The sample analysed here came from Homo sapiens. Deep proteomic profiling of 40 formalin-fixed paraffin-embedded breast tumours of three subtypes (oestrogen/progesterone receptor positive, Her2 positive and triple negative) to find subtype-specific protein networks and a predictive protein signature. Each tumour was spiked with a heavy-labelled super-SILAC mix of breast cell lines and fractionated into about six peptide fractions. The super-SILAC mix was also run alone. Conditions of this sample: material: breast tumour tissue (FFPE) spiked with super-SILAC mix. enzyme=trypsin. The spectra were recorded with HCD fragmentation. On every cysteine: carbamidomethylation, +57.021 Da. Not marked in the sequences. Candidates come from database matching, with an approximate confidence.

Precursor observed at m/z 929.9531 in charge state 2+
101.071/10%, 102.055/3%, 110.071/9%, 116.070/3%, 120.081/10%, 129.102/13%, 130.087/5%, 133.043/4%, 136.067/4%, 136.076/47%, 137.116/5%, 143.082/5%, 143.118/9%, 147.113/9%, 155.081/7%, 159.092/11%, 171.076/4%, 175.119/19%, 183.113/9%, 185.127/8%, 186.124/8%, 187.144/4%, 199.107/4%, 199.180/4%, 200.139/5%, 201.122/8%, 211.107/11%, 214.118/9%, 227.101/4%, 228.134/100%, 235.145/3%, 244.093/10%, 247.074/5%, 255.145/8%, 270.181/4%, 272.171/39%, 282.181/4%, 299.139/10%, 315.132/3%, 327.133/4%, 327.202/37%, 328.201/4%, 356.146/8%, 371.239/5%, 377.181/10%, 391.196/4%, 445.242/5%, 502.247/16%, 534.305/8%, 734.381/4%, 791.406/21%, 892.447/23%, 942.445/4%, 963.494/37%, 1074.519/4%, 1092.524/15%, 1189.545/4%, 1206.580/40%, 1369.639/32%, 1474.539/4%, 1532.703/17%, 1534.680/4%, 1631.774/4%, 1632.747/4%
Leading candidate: INVYYNEASGGR(cit)YVPR
Confidence: probable, 90%
Other candidates: none
Modifications: citrullination on R12
Chemical formula: C83H123N23O26
Explained intensity: 67%
Protein match: Tubulin beta-8 chain (TUBB8, Q3ZCM7)
Species: Homo sapiens
Measured neutral mass: 1857.892 Da
Residues whose order the peaks leave open: I1-N2, S9-R12
Identified fragments:
mz,ion
102.06,E immonium
136.08,Y immonium
175.12,y1
186.12,internal NV-28
200.14,a2
211.11,b2-17
214.12,internal NV
228.13,b2
244.09,internal NE
255.15,y2-17
272.17,y2
299.14,internal YY-28
327.13,internal YY
327.20,b3
371.24,y3
377.18,internal NVY
534.31,y4
892.45,y8
963.49,y9
1074.52,y10-18
1092.52,y10
1189.55,y11-17
1206.58,y11
1369.64,y12
1532.70,y13
1631.77,y14